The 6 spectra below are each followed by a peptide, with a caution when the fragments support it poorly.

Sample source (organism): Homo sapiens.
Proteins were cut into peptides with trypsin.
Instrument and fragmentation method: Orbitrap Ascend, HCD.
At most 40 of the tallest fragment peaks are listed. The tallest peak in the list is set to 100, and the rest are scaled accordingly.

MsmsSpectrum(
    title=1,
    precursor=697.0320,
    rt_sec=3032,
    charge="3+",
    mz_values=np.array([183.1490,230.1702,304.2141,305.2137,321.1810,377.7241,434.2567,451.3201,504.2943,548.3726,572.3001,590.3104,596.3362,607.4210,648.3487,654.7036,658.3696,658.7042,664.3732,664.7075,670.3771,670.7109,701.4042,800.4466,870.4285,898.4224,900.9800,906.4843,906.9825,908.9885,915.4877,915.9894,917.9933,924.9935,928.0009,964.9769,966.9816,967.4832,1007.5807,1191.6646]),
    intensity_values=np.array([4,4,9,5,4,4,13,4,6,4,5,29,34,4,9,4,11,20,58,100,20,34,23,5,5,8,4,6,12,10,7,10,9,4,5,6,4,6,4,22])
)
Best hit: [+304.2071]-ESS[+79.9663]PIPSPTSDRK[+304.2071] (90%) / [+304.2071]-ES[+79.9663]SPIPSPTSDRK[+304.2071] (10%)
Peak labels for the first candidate: 451.3201 (y1) | 607.4210 (y2) | 304.2141 (y2++) | 1007.5807 (y6) | 504.2943 (y6++) | 1191.6646 (y8) | 596.3362 (y8++) | 701.4042 (y10++) | 434.2567 (b1) | 898.4224 (b5) | 590.3104 (b3-H3PO4) | 800.4466 (b5-H3PO4) | 870.4285 (a5) | 664.3732 (precursor-H3PO4+++) | 305.2137 (intact tag) | 664.7075 (precursor-H3PO4+++ isotope)

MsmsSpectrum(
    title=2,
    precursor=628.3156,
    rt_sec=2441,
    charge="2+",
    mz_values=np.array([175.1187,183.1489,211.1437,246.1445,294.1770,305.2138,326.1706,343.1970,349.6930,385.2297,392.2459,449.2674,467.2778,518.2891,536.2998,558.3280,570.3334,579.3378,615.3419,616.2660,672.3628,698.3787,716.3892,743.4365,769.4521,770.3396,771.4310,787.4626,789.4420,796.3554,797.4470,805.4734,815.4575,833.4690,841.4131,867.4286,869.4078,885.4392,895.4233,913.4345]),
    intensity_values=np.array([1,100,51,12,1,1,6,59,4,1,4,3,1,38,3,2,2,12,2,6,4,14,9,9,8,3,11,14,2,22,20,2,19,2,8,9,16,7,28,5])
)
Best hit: [+304.2071]-SGS[+79.9663]PTVPIN (99%)
Peak labels: 246.1445 (y2) | 343.1970 (y3) | 392.2459 (b1) | 449.2674 (b2) | 616.2660 (b3) | 913.4345 (b6) | 326.1706 (y3-NH3) | 518.2891 (b3-H3PO4) | 615.3419 (b4-H3PO4) | 716.3892 (b5-H3PO4) | 796.3554 (b5-H2O) | 815.4575 (b6-H3PO4) | 895.4233 (b6-H2O) | 885.4392 (a6) | 183.1489 (internal PI-CO) | 211.1437 (internal PI) | 305.2138 (intact tag)

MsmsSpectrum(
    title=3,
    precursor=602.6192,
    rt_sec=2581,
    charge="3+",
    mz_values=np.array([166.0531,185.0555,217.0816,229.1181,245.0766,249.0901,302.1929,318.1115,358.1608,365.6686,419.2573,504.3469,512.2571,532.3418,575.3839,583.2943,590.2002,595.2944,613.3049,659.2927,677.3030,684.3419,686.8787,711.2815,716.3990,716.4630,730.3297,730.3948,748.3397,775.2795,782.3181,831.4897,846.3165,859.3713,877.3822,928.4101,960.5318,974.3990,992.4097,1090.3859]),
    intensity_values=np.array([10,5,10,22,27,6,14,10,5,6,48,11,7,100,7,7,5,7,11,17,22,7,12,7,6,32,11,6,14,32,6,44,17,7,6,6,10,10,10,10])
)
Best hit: [+304.2071]-NLALDEAGQRST[+79.9663]M[+15.9949] (75%) / [+304.2071]-NLALDEAGQRS[+79.9663]TM[+15.9949] (20%)
Peak labels for the first candidate: 166.0531 (y1) | 590.2002 (y4) | 775.2795 (y6) | 846.3165 (y7) | 1090.3859 (y9) | 419.2573 (b1) | 532.3418 (b2) | 716.4630 (b4) | 831.4897 (b5) | 960.5318 (b6) | 686.8787 (b10++) | 730.3948 (b11++) | 249.0901 (y2-H3PO4) | 677.3030 (y6-H3PO4) | 711.2815 (y6-CH4SO) | 748.3397 (y7-H3PO4) | 782.3181 (y7-CH4SO) | 877.3822 (y8-H3PO4) | 992.4097 (y9-H3PO4) | 504.3469 (a2) | 575.3839 (a3) | 217.0816 (internal DE-CO) | 229.1181 (internal LD) | 245.0766 (internal DE) | 358.1608 (internal LDE)

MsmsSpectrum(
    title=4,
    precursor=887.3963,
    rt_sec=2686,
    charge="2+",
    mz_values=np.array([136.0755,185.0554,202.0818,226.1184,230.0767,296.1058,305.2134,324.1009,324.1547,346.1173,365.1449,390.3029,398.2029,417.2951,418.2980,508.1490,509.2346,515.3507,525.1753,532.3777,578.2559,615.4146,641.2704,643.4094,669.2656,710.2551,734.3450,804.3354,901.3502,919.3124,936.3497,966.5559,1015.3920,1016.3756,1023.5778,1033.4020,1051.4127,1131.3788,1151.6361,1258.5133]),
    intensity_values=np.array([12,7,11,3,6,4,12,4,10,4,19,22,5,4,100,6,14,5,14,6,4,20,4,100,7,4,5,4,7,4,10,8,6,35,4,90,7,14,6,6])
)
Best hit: [+304.2071]-LPQPPEGQC[+57.0215]YS[+79.9663]N (99%)
Peak labels: 1131.3788 (y9) | 418.2980 (b1) | 515.3507 (b2) | 643.4094 (b3) | 966.5559 (b6) | 1023.5778 (b7) | 1151.6361 (b8) | 202.0818 (y2-H3PO4) | 365.1449 (y3-H3PO4) | 525.1753 (y4-H3PO4) | 710.2551 (y6-H3PO4) | 936.3497 (y8-H3PO4) | 1033.4020 (y9-H3PO4) | 1258.5133 (y11-H3PO4) | 390.3029 (a1) | 615.4146 (a3) | 226.1184 (internal PQ) | 296.1058 (internal C[+57.0215]Y-CO) | 324.1009 (internal C[+57.0215]Y) | 324.1547 (internal PPE) | 346.1173 (internal GQC[+57.0215]) | 509.2346 (internal PPEGQ) | 669.2656 (internal PPEGQC[+57.0215]) | 136.0755 (imm. Y) | 305.2134 (intact tag)

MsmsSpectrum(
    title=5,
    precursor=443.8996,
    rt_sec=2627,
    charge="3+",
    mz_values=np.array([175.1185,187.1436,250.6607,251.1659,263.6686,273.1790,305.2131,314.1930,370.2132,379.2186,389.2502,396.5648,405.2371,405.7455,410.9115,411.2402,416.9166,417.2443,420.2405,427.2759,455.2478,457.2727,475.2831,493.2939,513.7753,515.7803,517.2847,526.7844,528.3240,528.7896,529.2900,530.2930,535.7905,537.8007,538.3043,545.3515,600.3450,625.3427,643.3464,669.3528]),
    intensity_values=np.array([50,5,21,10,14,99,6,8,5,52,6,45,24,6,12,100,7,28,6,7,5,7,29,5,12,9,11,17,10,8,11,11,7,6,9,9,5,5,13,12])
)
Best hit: [+304.2071]-TS[+79.9663]PDTLRR (80%) / [+304.2071]-T[+79.9663]SPDTLRR (10%)
Peak labels for the first candidate: 175.1185 (y1) | 545.3515 (y4) | 273.1790 (y4++) | 379.2186 (y6++) | 314.1930 (y2-NH3) | 427.2759 (y3-NH3) | 528.3240 (y4-NH3) | 643.3464 (y5-NH3) | 370.2132 (y6-H2O++) | 475.2831 (b2-H3PO4) | 411.2402 (precursor-H3PO4+++) | 305.2131 (intact tag)

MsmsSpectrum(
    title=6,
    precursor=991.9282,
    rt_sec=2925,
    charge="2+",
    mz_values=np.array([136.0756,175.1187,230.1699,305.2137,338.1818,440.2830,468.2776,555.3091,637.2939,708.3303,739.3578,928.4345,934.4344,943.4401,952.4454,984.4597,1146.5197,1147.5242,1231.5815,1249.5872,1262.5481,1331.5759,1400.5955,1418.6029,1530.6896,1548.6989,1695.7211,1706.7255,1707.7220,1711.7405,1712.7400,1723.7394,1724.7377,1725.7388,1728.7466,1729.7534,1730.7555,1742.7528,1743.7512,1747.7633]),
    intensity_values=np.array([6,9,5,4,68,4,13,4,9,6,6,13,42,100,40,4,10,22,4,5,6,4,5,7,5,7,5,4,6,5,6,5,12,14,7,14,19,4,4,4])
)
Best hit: [+304.2071]-YSS[+79.9663]DYFQAPSDYR (98%)
Peak labels: 175.1187 (y1) | 338.1818 (y2) | 637.2939 (y5) | 708.3303 (y6) | 1146.5197 (y9) | 468.2776 (b1) | 555.3091 (b2) | 739.3578 (b4-H3PO4) | 440.2830 (a1) | 136.0756 (imm. Y) | 305.2137 (intact tag)